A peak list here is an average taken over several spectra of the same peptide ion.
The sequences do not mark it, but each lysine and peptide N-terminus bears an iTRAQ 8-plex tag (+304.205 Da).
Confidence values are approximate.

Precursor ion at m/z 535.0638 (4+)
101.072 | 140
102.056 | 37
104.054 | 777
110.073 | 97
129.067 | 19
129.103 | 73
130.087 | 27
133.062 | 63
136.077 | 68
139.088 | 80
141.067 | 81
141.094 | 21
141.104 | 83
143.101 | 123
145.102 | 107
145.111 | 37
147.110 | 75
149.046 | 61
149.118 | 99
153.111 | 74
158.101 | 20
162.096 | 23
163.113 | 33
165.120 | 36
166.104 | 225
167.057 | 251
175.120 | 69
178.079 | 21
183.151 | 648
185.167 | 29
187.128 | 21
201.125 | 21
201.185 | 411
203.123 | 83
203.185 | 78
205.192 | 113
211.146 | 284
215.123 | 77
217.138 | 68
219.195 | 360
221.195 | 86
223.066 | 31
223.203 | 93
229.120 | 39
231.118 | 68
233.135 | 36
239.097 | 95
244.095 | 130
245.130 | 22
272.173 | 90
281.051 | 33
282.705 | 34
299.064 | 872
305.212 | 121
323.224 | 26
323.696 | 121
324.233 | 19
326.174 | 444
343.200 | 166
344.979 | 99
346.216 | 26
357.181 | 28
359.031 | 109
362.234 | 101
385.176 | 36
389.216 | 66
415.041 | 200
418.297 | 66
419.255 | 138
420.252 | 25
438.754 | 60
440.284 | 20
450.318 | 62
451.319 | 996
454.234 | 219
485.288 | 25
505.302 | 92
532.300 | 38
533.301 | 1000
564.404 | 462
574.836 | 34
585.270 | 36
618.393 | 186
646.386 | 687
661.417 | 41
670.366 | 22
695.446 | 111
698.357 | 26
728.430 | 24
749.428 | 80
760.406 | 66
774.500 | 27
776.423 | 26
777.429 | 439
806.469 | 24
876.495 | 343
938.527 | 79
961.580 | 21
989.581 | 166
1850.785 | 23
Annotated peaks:
451.319	y1
564.404	y2
282.705	y2(2+)
695.446	y3
938.527	y5
574.836	y7(2+)
362.234	b1
419.255	b2
533.301	b3
646.386	b4
777.429	b5
876.495	b6
989.581	b7
806.469	y4-NH3
760.406	b5-NH3
505.302	a3
618.393	a4
749.428	a5
961.580	a7
183.151	LP-CO internal
201.125	LD-CO internal
203.123	MV-CO internal
211.146	LP internal
217.138	LM-CO internal
229.120	LD internal
231.118	MV internal
244.095	DQ internal
245.130	LM internal
324.233	LPL internal
326.174	PLD internal
357.181	LDQ internal
454.234	PLDQ internal
585.270	PLDQM internal
698.357	PLDQML internal
101.072	imm Q
104.054	imm M
305.212	intact tag
420.252	b2 isotope
Interpretation: GGNLMVLPLDQMLK
Match confidence: secure
Mods: only the fixed ones
Molecular formula: C81[13C]14H165N23[15N]2O25S2
Matched intensity: 60%
Source protein: Modulator of FtsH protease HflK (hflK, P0ABC7)
Protein's organism: Escherichia coli
Order taken from the database: P8-L9, D10-Q11

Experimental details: Sample origin: Escherichia coli. Precursor fragmentation: HCD.